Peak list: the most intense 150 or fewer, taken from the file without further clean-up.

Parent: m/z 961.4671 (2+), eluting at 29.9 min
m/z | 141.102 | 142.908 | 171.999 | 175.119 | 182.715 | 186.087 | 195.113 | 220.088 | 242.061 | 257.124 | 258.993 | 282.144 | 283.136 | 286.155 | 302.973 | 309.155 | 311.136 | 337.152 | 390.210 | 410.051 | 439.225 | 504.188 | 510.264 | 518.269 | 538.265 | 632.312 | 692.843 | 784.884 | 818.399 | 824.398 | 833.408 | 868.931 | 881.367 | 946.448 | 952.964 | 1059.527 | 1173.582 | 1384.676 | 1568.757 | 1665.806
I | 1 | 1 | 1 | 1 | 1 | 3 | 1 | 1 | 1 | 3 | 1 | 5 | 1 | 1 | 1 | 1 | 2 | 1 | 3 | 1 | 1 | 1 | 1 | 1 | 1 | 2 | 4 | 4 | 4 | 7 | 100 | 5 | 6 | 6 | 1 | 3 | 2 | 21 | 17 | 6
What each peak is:
y1+: 175.119
y3+: 390.210
y4+: 518.269
y5+: 632.312
y6+: 818.399
y7+: 946.448
y8+: 1059.527
y9+: 1173.582
y11+: 1384.676
y11++: 692.843
y13+: 1568.757
y13++: 784.884
y14+: 1665.806
y14++: 833.408
y15++: 868.931
b2+: 186.087
b3+: 257.124
b6+: 538.265
y2-NH3+: 286.155
y14-H2O++: 824.398
b4-NH3+: 337.152
a6+: 510.264
prec-NH3++: 952.964
internal PP: 195.113
internal PPS: 282.144
Peptide call: ANAPPSPNNIQWNQSQR (confident, 99%)
Theoretical neutral mass: 1920.9191 Da | Precursor mass error: +0.3 ppm | Bond coverage: 12 of 16 | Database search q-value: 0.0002 | Order not shown by the fragments: A1-N2, P5-S6, P7-N8, S15-Q16

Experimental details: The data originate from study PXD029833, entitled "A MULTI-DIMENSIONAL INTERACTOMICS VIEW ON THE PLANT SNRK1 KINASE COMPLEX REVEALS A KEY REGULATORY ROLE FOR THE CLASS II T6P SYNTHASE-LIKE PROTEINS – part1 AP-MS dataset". Sampled organism(s): Arabidopsis thaliana. Enzyme: trypsin.